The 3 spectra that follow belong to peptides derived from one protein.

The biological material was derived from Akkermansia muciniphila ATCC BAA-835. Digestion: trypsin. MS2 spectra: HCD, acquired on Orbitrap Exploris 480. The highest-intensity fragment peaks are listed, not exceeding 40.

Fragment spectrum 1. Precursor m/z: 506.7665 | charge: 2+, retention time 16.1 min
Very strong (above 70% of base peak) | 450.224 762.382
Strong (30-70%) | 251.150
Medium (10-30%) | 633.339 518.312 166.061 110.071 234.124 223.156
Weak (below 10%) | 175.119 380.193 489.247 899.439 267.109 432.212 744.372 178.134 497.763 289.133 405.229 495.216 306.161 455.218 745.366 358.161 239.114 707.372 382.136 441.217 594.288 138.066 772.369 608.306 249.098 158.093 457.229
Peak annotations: y1 +R at 175.119, y2 +M at 306.161, y3 +V at 405.229, y4 +L at 518.312, y5 +D at 633.339, y6 +E at 762.382, y7 +H at 899.439, y7^2 at 450.224, b2 +LH at 251.150, b3 +E at 380.193, b4 +D at 495.216, b5 +L at 608.306, b6 +V at 707.372, y1-NH3 at 158.093, y2-NH3 at 289.133, y6-H2O at 744.372, y7-H2O^2 at 441.217, a2 at 223.156, p-H2O^2 at 497.763, internal HE-CO at 239.114, internal HE-H2O at 249.098, internal HE at 267.109, internal EDL at 358.161, internal HED at 382.136, internal EDLV at 457.229, immonium H at 110.071
Matches: {"LHEDLVMR": "99%"}

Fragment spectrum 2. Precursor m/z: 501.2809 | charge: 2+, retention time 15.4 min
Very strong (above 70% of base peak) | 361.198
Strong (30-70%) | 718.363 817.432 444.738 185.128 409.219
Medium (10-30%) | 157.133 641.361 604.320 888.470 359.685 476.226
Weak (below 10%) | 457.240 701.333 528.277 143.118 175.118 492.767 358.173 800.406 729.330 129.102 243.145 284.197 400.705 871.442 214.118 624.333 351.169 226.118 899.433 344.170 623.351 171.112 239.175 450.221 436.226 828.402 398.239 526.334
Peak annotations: y1 +R at 175.118, y2 +W at 361.198, y3 +D at 476.226, y4 +K at 604.320, y5 +N at 718.363, y5^2 at 359.685, y6 +V at 817.432, y6^2 at 409.219, y7 +A at 888.470, y7^2 at 444.738, b2 +LA at 185.128, b3 +V at 284.197, b4 +N at 398.239, b5 +K at 526.334, b6 +D at 641.361, y2-NH3 at 344.170, y5-NH3 at 701.333, y5-NH3^2 at 351.169, y6-NH3 at 800.406, y6-NH3^2 at 400.705, y7-NH3 at 871.442, y7-NH3^2 at 436.226, b6-H2O at 623.351, b6-NH3 at 624.333, a2 at 157.133, p-NH3^2 at 492.767, internal AV-CO at 143.118, internal AV at 171.112, internal VN at 214.118, internal NK at 243.145, internal NKD at 358.173, internal VNKD at 457.240
Matches: {"LAVNKDWR": "99%"}

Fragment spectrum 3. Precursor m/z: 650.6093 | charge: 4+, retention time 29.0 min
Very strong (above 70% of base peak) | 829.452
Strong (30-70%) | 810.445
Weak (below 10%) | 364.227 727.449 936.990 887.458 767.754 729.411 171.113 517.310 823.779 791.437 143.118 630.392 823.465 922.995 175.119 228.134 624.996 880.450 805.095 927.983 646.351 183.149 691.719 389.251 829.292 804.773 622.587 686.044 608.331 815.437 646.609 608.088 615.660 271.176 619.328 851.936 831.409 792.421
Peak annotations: y1 +R at 175.119, y3 +TL at 389.251, y4 +Q at 517.310, y5 +L at 630.392, y6 +P at 727.449, y6^2 at 364.227, y13^2 at 823.465, y17^3 at 691.719, y18^3 +I at 729.411, y19^3 +D at 767.754, y20^3 +A at 791.437, y21^3 +G at 810.445, y22^3 +G at 829.452, b2 +LG at 171.113, b3 +G at 228.134, b16^2 at 887.458, b17^2 +V at 936.990, b17^3 at 624.996, y2-NH3 at 271.176, b17-H2O^2 at 927.983, a2 at 143.118, p-NH3^4 at 646.351
Matches: {"LGGADIARAEWYREGKVPLQTLR": "99%"}

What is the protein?
Small ribosomal subunit protein uS3 (rpsC, B2UMT3).

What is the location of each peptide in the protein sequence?
LAVNKDWR (12-19), LHEDLVMR (33-40), LGGADIARAEWYREGKVPLQTLR (159-181).

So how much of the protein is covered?
Sequence coverage: 39/229 residues, 17%.